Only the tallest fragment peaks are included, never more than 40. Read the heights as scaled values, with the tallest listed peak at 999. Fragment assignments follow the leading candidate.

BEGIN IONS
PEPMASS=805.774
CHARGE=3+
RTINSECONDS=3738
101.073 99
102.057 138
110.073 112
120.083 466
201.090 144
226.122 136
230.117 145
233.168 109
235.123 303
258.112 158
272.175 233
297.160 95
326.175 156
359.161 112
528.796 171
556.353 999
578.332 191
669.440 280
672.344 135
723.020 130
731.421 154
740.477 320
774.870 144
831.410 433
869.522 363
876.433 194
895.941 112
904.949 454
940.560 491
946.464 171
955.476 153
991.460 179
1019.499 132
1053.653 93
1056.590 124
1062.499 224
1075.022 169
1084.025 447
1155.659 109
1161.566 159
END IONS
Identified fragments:
102.06	Imm-E
120.08	Imm-F
272.18	y2+
326.18	internal-PID
528.80	b9++
578.33	b10++
672.34	y6+
731.42	b6+
876.43	y8+
991.46	y9+
1056.59	b9+
1062.50	y10+
1155.66	b10+
1161.57	y11+
Proposed peptide: [+57.0215]-GVKFLEPIDVVVADGFGEDVPR (very weak) / GVK[+57.0215]FLEPIDVVVADGFGEDVPR (very weak)
Localization is not certain.
Observed mass: 2414.300 Da

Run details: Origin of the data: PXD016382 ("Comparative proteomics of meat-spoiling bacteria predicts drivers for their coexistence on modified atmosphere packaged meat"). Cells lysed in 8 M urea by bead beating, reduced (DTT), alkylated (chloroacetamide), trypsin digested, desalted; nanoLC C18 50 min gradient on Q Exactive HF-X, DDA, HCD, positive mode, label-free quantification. Recorded for this sample: material: bacterial cells; medium: meat simulation medium; time: exponential growth phase. Digested with trypsin. Fragmentation: HCD; instrument: Q Exactive HF-X.